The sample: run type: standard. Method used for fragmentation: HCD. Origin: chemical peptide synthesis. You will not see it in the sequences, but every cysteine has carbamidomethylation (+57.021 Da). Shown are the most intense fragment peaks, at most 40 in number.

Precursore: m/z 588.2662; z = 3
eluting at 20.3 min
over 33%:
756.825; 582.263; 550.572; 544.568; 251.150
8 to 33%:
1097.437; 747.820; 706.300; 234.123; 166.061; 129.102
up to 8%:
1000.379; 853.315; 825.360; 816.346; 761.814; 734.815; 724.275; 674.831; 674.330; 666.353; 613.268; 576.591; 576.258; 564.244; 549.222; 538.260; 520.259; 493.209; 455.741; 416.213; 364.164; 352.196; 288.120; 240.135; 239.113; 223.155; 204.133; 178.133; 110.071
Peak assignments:
110.071 → imm H
129.102 → y1-18
204.133 → y2
223.155 → a2
239.113 → int(HT)
251.150 → b2
288.120 → int(TGE)
352.196 → b3
364.164 → y3
416.213 → int(TGEK)
455.741 → b8^2
493.209 → y4
520.259 → b9^2
538.260 → b5
549.222 → y9^2
550.572 → y14^3
564.244 → y5
582.263 → precursor-18^3
613.268 → y10^2
666.353 → b6
706.300 → y12^2
724.275 → y6
747.820 → y13-18^2
756.825 → y13^2
816.346 → y14-18^2
825.360 → y14^2
853.315 → y7
1000.379 → y8
1097.437 → y9
Sequences that fit:
1. IHTGEKPFECAECGK, very strong, 99%
PTMs: only the fixed ones
Calculated monoisotopic mass: 1761.7814 Da
Matched intensity: 83%
Observed mass: 1761.777 Da
Order taken from the database: G4-E5, G14-K15